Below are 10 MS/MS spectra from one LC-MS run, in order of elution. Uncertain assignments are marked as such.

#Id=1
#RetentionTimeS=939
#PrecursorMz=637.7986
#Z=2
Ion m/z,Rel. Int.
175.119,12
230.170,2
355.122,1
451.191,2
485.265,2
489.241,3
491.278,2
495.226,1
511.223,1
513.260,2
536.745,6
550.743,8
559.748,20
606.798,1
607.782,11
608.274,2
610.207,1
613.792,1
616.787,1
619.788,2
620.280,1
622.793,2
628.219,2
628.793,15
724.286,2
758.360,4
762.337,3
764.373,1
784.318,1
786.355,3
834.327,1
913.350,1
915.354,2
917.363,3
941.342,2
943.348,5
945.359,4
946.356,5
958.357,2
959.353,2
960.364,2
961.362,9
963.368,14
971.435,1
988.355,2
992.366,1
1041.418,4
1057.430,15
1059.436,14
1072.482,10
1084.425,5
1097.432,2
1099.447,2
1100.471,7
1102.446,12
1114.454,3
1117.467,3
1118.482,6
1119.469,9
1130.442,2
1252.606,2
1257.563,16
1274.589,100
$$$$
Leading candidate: [TMTpro]-GESGEQGER with a sodium ion in place of a proton (+21.982 Da) (unlocalised) [weak]
Marked peaks:
ion	m/z
parent	1274.589
parent-H2O²⁺	628.793
y1	175.119
a8	1072.482
b8	1100.471
a5	758.360
y4	489.241
b5	786.355
y7	762.337
b2	513.260
a2	485.265
b7	971.435

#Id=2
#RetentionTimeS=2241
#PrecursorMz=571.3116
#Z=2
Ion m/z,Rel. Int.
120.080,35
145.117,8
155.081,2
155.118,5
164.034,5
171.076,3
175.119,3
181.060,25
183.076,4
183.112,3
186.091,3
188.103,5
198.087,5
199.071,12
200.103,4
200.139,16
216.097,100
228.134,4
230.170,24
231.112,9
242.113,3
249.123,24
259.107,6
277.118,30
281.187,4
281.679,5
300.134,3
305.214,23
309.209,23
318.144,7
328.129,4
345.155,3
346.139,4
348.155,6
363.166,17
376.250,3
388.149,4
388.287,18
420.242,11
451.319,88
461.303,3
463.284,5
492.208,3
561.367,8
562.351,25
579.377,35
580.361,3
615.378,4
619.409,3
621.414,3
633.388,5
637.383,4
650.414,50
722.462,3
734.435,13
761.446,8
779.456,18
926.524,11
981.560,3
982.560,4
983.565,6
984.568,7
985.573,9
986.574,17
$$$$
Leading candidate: SQFEAQK[TMTpro] [very strong]
Protein's organism: Mus musculus
Marked peaks:
ion	m/z
b2	216.097
y1	451.319
y3	650.414
imm. F	120.080
y2	579.377
int. FE	277.118
y2-NH3	562.351
int. FE-CO	249.123
cleaved tag	305.214
y4	779.456
b3	363.166
b2-NH3	199.071
y5	926.524
y4-H2O	761.446
y2-H2O	561.367
int. FEA	348.155
int. FE-H2O	259.107
b2-H2O	198.087
y3-NH3	633.388
a2	188.103
int. AQ	200.103
b3-NH3	346.139
b4	492.208
b3-H2O	345.155

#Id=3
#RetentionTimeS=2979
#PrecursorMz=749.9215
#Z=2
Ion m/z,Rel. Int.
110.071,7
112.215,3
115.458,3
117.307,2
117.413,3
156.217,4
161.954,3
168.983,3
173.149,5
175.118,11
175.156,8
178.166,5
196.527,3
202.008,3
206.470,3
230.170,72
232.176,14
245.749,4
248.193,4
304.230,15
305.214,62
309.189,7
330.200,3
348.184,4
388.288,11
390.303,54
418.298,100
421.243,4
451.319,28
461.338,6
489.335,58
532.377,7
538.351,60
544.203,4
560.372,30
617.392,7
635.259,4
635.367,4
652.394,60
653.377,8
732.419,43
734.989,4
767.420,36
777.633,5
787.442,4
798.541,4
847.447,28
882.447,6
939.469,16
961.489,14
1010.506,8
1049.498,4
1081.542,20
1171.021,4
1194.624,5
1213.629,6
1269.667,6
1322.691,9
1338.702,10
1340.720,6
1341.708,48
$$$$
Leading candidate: [TMTpro]-LAAGDN[Deamidated]NSK[TMTpro] [very strong]
Protein's organism: Mus musculus
Marked peaks:
ion	m/z
b1	418.298
cleaved tag	305.214
y2	538.351
y3	652.394
b2	489.335
a1	390.303
b5	732.419
y4	767.420
b3	560.372
b6	847.447
y1	451.319
y8	1081.542
y6	939.469
b7	961.489
y7	1010.506
b4	617.392
a3	532.377
y5	882.447
a2	461.338
y3-NH3	635.367

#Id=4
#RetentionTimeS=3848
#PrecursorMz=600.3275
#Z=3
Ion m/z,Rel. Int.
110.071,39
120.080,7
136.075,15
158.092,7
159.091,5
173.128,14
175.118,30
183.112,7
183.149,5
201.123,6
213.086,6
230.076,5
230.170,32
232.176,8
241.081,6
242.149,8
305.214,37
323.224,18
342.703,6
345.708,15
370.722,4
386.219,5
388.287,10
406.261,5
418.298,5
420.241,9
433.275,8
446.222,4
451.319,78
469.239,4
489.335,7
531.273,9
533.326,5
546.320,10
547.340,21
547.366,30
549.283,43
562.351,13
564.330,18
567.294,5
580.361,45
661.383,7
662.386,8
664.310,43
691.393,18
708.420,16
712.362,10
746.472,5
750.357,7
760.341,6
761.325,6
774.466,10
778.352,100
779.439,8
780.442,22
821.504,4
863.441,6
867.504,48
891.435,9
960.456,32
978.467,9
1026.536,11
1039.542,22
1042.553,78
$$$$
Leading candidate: [TMTpro]-EDN[Deamidated]NLSLQEK[TMTpro] [very strong]
Protein's organism: Mus musculus
Marked peaks:
ion	m/z
b4	778.352
y1	451.319
y2	580.361
b3	664.310
b2	549.283
cleaved tag	305.214
b6-H2O	960.456
y3-NH3	691.393
y3	708.420
y3-H2O²⁺	345.708
int. LS-CO	173.128
y2-H2O	562.351
b5	891.435
b6	978.467
b2-H2O	531.273
int. LQ	242.149
int. LS-H2O	183.112
a4	750.357
b4-H2O	760.341
int. LS	201.123
b4-NH3	761.325
a5	863.441
int. N[Deamidated]N	230.076
a1	406.261
y4	821.504

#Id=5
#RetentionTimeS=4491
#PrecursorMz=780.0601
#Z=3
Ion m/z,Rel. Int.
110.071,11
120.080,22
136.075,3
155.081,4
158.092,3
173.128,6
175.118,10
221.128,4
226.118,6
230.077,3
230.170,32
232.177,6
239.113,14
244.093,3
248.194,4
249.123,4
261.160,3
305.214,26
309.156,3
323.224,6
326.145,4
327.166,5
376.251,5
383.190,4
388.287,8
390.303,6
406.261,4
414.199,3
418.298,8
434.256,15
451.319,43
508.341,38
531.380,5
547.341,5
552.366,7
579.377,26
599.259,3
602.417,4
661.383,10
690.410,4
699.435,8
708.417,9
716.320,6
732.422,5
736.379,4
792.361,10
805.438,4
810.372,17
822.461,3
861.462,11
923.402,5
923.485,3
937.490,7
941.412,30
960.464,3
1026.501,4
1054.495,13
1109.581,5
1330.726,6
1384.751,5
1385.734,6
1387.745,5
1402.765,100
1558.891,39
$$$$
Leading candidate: THSPQTSAMLFTVDNEAGK[TMTpro] [very strong]
Protein's organism: Mus musculus
Marked peaks:
ion	m/z
y1	451.319
y2	508.341
b9	941.412
cleaved tag	305.214
y3	579.377
imm. F	120.080
b8	810.372
b2	239.113
b10	1054.495
imm. H	110.071
b8-H2O	792.361
y4	708.417
y6	937.490
int. PQT	327.166
b9-H2O	923.402
b3	326.145
y4-H2O	690.410
y5-NH3	805.438
a10	1026.501
int. PQT-H2O	309.156
y5	822.461
int. SPQT	414.199

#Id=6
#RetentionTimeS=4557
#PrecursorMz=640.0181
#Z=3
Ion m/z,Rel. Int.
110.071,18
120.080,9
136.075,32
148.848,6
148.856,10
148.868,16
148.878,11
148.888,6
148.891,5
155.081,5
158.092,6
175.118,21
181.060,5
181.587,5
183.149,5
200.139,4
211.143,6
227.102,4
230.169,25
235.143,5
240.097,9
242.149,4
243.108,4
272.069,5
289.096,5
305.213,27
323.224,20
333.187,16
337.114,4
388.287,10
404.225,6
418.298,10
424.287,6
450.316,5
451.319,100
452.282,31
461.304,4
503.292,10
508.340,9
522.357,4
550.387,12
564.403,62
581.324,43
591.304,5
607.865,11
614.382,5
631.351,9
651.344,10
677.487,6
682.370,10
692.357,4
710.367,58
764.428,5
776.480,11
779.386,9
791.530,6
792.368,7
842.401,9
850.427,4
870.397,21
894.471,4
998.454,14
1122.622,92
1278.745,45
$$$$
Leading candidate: [TMTpro]-FEEC[Carbamidomethyl]QQNIIK[TMTpro] selected as M+1 [very strong]
Protein's organism: Mus musculus
Marked peaks:
ion	m/z
y1	451.319
y2	564.403
b3	710.367
b2	581.324
b1	452.282
cleaved tag	305.213
b4	870.397
b5	998.454
a3	682.370
a4	842.401
imm. F	120.080
y3	677.487
a1	424.287
y4	791.530
b3-H2O	692.357

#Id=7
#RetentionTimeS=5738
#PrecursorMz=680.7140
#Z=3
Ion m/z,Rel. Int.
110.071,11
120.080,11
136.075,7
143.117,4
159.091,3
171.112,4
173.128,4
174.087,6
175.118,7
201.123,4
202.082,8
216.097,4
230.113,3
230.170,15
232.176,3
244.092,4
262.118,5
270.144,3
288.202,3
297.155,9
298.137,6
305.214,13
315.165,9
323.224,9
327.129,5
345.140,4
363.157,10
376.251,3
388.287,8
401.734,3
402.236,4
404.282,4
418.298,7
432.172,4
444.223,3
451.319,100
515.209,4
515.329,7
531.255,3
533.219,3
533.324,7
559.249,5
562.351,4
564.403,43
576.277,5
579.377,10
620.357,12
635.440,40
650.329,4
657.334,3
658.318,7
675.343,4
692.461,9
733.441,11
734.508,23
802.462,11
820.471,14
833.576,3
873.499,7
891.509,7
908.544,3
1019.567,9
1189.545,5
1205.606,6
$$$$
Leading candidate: NSLGGFVSTQDTVVALK[TMTpro] [very strong]
Protein's organism: Mus musculus
Marked peaks:
ion	m/z
y1	451.319
y2	564.403
y3	635.440
y4	734.508
cleaved tag	305.214
imm. F	120.080
b3	315.165
b3-H2O	297.155
b2	202.082
b7-NH3	658.318
a2	174.087
b3-NH3	298.137
b6-NH3	559.249
int. GGF	262.118
int. TQD-H2O	327.129
b12-H2O	1189.545
b6	576.277
int. STQD	432.172
int. LG-CO	143.117
b7	675.343
int. SL-CO	173.128
int. TQD	345.140
int. QD-CO	216.097
int. QD	244.092
int. LG	171.112
int. SL	201.123
int. TQ	230.113
y5	833.576
b7-H2O	657.334

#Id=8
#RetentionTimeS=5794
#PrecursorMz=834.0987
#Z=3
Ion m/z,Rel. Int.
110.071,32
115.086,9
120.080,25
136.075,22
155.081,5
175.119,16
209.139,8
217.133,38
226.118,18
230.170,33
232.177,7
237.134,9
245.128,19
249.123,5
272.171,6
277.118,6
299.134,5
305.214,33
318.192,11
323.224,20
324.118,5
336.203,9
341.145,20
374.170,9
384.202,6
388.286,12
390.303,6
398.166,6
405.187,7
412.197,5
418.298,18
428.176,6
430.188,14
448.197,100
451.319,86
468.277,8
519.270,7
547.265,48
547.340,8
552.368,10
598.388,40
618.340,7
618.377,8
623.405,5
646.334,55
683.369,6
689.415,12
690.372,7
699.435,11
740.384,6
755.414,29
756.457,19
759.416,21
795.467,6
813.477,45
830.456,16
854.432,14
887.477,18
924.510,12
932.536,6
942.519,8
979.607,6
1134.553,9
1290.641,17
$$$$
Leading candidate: YFHVVIAGPQDSPFEGGTFK[TMTpro] [very strong]
Protein's organism: Mus musculus
Marked peaks:
ion	m/z
b3	448.197
y1	451.319
b5	646.334
b4	547.265
y5	813.477
y2	598.388
int. PF-CO	217.133
cleaved tag	305.214
imm. H	110.071
imm. F	120.080
imm. Y	136.075
b6	759.416
int. PQD	341.145
int. PF	245.128
y4	756.457
b8	887.477
int. PQ	226.118
b7	830.456
b3-H2O	430.188
y6-H2O	924.510
y3	699.435
int. HV	237.134
int. PFE	374.170
int. HVV	336.203
y6	942.519
int. HV-CO	209.139
a4	519.270
a5	618.340
int. FHV	384.202
int. FE	277.118
int. GPQD	398.166
int. PQDS	428.176
y5-H2O	795.467
int. GP	155.081
int. TF	249.123

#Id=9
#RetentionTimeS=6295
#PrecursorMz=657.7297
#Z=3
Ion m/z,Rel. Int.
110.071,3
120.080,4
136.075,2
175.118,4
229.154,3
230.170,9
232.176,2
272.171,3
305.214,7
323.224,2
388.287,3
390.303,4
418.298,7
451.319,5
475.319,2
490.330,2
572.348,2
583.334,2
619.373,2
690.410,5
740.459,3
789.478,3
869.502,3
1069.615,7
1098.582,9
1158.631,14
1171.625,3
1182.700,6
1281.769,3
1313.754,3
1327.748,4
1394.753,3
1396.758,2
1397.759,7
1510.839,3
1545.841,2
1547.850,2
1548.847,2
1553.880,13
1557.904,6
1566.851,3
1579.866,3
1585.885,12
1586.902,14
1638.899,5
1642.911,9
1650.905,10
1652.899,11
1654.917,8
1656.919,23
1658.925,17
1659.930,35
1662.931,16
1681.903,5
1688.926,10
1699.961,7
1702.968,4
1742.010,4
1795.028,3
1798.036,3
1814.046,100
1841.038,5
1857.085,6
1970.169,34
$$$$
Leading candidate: [TMTpro]-LGGSAVISLEGK[TMTpro]PL plus a sodium ion in place of a proton (+21.982 Da), site not determined [weak]
Marked peaks:
ion	m/z
y13	1553.880
y7	1069.615
b1	418.298
cleaved tag	305.214
y8	1182.700
b5	690.410
a1	390.303
y2	229.154
b6	789.478
y9	1281.769
y5	869.502
b4	619.373
b2	475.319

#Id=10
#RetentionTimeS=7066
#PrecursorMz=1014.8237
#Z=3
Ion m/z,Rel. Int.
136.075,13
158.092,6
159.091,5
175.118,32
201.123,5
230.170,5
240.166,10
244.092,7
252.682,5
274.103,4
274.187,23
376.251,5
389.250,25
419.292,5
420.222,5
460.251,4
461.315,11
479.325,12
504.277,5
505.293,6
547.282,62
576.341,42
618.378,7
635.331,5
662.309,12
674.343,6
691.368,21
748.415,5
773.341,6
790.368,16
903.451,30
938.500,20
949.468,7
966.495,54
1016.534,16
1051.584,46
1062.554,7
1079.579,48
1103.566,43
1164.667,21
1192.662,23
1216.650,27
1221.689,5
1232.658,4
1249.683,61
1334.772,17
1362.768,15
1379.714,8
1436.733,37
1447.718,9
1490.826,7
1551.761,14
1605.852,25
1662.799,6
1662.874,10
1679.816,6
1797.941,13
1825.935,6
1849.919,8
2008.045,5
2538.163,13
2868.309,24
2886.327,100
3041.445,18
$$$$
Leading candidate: [TMTpro]-AEILSNWNMFVGSQATNYGEDLTR + a sodium ion in place of a proton (+21.982 Da) (site open) [weak]
Marked peaks:
ion	m/z
y1	175.118
y3	389.250
y22	2538.163
imm. Y	136.075
b3	618.378
y1-NH3	158.092
b2	505.293
y4	504.277
imm. W	159.091
b1	376.251
b8	1232.658

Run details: Species of origin: Mus musculus. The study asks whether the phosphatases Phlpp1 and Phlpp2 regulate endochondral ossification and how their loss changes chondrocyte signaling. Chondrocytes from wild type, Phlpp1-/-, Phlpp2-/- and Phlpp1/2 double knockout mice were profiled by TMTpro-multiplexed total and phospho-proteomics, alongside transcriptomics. Experimental condition: material: chondrocytes; extract: total protein (unenriched); fraction: 02. The digest was prepared with trypsin. Acquisition instrument: Orbitrap Fusion Lumos.